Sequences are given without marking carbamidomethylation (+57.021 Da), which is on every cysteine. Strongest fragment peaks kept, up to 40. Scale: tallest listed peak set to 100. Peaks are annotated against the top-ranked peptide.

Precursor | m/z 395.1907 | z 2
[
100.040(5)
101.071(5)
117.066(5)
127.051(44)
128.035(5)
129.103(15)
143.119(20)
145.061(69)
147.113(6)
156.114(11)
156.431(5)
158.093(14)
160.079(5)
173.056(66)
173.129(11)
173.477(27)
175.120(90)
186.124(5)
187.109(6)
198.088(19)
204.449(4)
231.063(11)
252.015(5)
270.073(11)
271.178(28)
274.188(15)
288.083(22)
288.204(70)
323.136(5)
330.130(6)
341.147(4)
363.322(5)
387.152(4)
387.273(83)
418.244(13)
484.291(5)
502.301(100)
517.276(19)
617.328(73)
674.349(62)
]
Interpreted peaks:
175.120 y1
288.204 y2
387.273 y3
502.301 y4
617.328 y5
674.349 y6
173.056 b2
288.083 b3
158.093 y1-NH3
271.178 y2-NH3
484.291 y4-H2O
270.073 b3-H2O
145.061 a2
231.063 internal DD
330.130 internal DDV
387.152 internal GDDV
Proposed sequence: N[Deamidated]GDDVIR (0.99)
Molecular formula: C31H52N10O14 | Calculated mass: 788.3664 Da | Precursor mass error: +0.5 ppm | Share of listed intensity explained: 73% | Bonds covered: 6 of 6 | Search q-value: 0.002 | Protein match: Glutamine synthetase, type I (glnA, Q725N2) | Observed mass: 788.367 Da | Order not fixed by the main ion series: none

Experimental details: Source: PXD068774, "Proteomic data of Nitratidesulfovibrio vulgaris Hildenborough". Sample species: Nitratidesulfovibrio vulgaris str. Hildenborough. The digest was prepared with trypsin. Instrument = Orbitrap Fusion; fragmentation = HCD.